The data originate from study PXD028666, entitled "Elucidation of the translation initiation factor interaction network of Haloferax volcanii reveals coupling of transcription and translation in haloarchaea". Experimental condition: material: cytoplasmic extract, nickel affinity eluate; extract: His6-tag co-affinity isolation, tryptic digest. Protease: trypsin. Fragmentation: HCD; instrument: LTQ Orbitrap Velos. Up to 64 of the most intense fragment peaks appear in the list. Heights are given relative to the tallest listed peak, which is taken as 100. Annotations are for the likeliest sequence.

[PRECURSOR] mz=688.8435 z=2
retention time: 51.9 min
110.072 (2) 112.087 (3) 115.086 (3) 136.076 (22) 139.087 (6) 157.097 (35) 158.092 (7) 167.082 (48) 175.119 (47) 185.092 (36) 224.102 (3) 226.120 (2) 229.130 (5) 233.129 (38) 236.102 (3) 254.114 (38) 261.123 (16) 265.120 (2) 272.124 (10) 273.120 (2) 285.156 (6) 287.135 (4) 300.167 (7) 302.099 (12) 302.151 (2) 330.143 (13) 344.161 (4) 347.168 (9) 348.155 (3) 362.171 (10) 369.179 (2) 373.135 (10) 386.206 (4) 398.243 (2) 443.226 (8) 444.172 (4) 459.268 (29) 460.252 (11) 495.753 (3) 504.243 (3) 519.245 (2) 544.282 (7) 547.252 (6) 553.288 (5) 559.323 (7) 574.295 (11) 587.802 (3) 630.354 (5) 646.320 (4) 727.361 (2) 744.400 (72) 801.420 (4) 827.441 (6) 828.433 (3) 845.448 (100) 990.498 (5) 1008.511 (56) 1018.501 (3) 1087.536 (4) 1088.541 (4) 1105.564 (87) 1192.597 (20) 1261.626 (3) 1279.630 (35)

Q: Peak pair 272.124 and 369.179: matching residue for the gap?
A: That is a gap of 97.055, so it matches proline (P) (residue mass 97.053).

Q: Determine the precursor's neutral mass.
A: Neutral mass = 2 × (m/z − 1.00728) = 1375.672 Da.

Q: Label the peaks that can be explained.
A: 175.119 y1 +R; 347.168 y3 +GD; 460.252 y4 +L; 559.323 y5 +V; 630.354 y6 +A; 744.400 y8 +GG; 845.448 y9 +T; 1008.511 y10 +Y; 1105.564 y11 +P; 553.288 y11(2+); 1192.597 y12 +S; 1279.630 y13 +S; 185.092 b2 +PS; 272.124 b3 +S; 369.179 b4 +P; 1087.536 b12; 158.092 y1-NH3; 273.120 y2-NH3; 330.143 y3-NH3; 443.226 y4-NH3; 827.441 y9-H2O; 990.498 y10-H2O; 495.753 y10-H2O(2+); 1088.541 y11-NH3; 544.282 y11-H2O(2+); 587.802 y12-H2O(2+); 1261.626 y13-H2O; 167.082 b2-H2O; 254.114 b3-H2O; 157.097 a2; 233.129 int PY-CO; 261.123 int PY; 265.120 int YT; 285.156 int GGAV; 287.135 int TGGA; 344.161 int PYT-H2O; 348.155 int SPY; 362.171 int PYT; 547.252 int PYTGGA; 112.087 imm R-NH3; 136.076 imm Y

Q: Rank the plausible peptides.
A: PSSPYTGGAVLGDR
ID confidence: high, 99%

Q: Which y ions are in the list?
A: y1, y3, y4, y5, y6, y8, y9, y10, y11, y12 and y13.

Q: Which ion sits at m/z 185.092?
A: That peak, m/z 185.092, is b2: the first 2 residues (PS), charge 1+.

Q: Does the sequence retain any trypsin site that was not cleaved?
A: No site was missed.

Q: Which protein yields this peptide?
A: Methylmalonyl Co-A mutase-associated GTPase MeaB (meaB, A0A558G8S4), residues 87 to 100.